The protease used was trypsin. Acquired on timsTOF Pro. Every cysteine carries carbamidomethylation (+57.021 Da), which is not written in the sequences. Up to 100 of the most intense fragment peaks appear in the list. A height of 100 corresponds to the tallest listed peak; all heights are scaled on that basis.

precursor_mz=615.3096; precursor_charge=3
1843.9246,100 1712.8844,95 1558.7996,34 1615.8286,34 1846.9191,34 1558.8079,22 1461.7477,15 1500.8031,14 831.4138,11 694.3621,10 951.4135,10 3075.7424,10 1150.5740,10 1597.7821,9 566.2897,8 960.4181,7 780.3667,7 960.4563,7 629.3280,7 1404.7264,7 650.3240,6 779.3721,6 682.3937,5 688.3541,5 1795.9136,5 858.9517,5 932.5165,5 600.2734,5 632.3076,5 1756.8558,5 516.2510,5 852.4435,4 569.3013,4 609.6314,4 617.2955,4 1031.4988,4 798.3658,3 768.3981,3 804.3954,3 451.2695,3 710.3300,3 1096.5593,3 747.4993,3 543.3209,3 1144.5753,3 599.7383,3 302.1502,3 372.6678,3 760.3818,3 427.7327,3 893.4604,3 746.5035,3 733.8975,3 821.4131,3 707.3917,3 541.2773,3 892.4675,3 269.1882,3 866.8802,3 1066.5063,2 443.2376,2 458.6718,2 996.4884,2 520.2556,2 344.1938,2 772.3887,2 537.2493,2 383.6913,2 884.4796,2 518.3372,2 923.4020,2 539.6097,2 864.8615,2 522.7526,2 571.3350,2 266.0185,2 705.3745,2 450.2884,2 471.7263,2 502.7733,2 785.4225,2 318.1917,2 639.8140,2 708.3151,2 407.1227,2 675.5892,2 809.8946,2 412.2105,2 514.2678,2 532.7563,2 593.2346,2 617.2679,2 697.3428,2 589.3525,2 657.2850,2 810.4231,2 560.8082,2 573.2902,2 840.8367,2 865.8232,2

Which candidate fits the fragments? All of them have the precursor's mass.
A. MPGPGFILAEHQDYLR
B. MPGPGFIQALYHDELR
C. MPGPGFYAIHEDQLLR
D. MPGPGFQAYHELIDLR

Candidate A.

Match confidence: 0.99
What each peak is:
internal PGF 302.1502
y3 451.2695
y7-H2O^2+ 471.7263
y8^2+ 516.2510
y4 566.2897
precursor-NH3^3+ 609.6314
y10^2+ 629.3280
b12^2+ 639.8140
y5 694.3621
b13^2+ 697.3428
y6 831.4138
b9 884.4796
y7 960.4563
y8 1031.4988
y9 1144.5753
b11 1150.5740
y11 1404.7264
y12 1461.7477
y13 1558.7996
y14-H2O 1597.7821
y14 1615.8286
y15 1712.8844
precursor 1843.9246